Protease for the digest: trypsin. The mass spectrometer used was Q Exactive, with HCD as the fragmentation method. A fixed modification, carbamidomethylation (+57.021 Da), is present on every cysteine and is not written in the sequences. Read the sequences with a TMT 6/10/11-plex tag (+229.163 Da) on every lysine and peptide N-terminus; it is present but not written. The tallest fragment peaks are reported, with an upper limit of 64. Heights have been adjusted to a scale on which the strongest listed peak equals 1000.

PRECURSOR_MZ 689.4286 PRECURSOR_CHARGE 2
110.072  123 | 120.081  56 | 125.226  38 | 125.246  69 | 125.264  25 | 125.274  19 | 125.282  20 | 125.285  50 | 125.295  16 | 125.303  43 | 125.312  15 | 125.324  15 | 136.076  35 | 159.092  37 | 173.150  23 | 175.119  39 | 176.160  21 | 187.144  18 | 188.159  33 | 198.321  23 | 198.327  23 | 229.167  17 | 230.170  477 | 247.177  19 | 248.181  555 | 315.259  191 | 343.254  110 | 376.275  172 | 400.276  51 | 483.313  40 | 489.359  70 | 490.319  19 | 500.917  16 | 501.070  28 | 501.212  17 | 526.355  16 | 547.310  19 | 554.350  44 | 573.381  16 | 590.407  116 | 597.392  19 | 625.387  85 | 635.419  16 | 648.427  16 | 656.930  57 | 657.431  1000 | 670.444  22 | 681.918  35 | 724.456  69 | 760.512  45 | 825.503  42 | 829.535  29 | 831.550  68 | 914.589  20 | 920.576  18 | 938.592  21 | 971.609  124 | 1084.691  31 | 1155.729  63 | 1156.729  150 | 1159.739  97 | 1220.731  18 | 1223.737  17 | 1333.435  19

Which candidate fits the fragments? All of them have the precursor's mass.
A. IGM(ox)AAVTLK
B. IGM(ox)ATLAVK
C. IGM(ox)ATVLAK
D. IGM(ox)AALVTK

Answer: A
Count the b and y ions that match: 8 for A, 6 for B, 6 for C and 6 for D.

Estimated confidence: secure
Marked peaks: 230.170 is cleaved tag | 315.259 is a1 | 343.254 is b1 | 376.275 is y1 | 400.276 is b2 | 483.313 is b3-CH4SO | 489.359 is y2 | 547.310 is b3 | 554.350 is b4-CH4SO | 573.381 is y3-NH3 | 590.407 is y3 | 625.387 is b5-CH4SO | 657.431 is p-CH4SO++ | 724.456 is b6-CH4SO | 760.512 is y5 | 825.503 is b7-CH4SO | 831.550 is y6 | 914.589 is y7-CH4SO | 938.592 is b8-CH4SO | 971.609 is y8-CH4SO